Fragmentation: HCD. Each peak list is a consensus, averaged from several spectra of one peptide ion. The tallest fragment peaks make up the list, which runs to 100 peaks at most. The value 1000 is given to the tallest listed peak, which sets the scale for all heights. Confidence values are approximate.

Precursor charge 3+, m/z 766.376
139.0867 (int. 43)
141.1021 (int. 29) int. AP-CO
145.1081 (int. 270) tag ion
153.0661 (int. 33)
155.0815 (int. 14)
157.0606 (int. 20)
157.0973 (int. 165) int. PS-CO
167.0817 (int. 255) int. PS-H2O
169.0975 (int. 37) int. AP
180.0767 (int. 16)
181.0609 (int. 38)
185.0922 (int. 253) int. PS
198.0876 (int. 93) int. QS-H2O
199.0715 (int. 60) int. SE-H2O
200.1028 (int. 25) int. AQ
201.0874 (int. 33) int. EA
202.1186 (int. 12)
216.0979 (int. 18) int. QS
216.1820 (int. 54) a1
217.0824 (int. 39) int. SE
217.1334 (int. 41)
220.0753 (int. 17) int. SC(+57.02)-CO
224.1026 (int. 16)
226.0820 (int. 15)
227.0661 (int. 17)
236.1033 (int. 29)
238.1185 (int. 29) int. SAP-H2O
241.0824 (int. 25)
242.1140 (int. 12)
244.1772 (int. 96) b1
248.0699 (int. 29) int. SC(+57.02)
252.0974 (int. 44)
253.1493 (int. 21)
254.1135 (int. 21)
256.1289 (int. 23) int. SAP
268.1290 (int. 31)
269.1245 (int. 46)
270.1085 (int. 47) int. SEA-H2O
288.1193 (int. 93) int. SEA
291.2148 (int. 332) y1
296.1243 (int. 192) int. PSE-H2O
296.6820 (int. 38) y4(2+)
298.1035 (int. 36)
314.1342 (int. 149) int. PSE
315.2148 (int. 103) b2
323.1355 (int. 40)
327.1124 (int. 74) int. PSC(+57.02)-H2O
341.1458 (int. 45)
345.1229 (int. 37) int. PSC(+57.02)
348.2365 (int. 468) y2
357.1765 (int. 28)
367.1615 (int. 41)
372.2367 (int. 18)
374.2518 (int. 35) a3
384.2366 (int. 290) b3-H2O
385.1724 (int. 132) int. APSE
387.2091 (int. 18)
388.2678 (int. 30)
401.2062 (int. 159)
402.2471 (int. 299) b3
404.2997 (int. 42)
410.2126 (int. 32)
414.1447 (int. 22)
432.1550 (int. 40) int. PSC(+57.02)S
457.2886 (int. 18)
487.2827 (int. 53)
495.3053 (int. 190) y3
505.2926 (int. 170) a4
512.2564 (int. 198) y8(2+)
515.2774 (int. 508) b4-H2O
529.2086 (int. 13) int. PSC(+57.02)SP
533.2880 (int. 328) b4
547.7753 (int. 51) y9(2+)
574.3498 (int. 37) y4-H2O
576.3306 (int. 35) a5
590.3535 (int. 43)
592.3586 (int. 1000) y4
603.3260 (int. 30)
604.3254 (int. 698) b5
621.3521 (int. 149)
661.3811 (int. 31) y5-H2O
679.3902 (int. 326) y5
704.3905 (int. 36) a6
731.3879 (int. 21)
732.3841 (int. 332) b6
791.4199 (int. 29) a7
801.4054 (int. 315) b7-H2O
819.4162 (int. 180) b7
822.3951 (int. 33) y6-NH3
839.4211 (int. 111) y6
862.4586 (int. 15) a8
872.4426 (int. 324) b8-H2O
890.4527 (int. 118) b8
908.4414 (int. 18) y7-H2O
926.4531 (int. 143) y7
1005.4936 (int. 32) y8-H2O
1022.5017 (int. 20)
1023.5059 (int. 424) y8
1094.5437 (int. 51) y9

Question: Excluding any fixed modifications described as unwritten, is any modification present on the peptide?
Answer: Yes, it is modified: an iTRAQ 4-plex tag on the N-terminus, carbamidomethylation on C15 and an iTRAQ 4-plex tag on K20.

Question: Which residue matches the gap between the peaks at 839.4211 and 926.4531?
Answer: Measured gap 87.0320 versus residue mass 87.0320: a match to serine (S).

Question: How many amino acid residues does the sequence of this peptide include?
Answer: A total of 20 residues.

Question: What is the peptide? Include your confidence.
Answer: (+144.10)-VASMAQSAPSEAPSC(+57.02)SPFGK(+144.10), high, 99%

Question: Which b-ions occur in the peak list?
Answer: b1, b2, b3, b4, b5, b6, b7 and b8.